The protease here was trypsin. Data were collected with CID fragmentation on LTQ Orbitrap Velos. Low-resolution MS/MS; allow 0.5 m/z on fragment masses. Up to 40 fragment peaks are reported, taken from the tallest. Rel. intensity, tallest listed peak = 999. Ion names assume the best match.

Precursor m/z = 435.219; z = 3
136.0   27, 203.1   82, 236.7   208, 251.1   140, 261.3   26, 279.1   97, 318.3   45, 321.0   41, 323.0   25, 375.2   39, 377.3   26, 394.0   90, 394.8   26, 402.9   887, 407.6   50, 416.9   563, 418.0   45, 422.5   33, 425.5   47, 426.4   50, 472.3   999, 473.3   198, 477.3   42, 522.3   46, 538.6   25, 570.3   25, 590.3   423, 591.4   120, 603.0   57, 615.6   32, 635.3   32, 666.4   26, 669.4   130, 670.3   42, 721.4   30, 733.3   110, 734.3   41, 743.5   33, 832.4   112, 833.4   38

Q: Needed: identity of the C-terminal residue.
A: Lysine, K.

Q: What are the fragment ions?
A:
- 136.0: imm Y
- 236.7: y5++
- 261.3: y3+
- 318.3: y6++
- 375.2: y4+
- 416.9: b7++
- 472.3: y5+
- 473.3: y5+ 13C
- 522.3: b5+
- 603.0: y11++
- 635.3: y6+
- 669.4: b6+
- 670.3: b6+ 13C
- 832.4: b7+
- 833.4: b7+ 13C

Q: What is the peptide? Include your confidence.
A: VGHLDFYPNGGK [near certain, 99%]

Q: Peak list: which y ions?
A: y3, y4, y5, y6 and y11.

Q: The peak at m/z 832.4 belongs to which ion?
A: Assignment for m/z 832.4: b7+, i.e. the first 7 residues (VGHLDFY), charge 1+.

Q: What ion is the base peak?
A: m/z 472.3 represents y5+, namely the last 5 residues (PNGGK), charge 1+.

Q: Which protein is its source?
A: Pancreatic lipase-related protein 2 (PNLIPRP2, D7EZN2), residues 240 to 251; the same sequence is also encoded elsewhere (other genes: 2).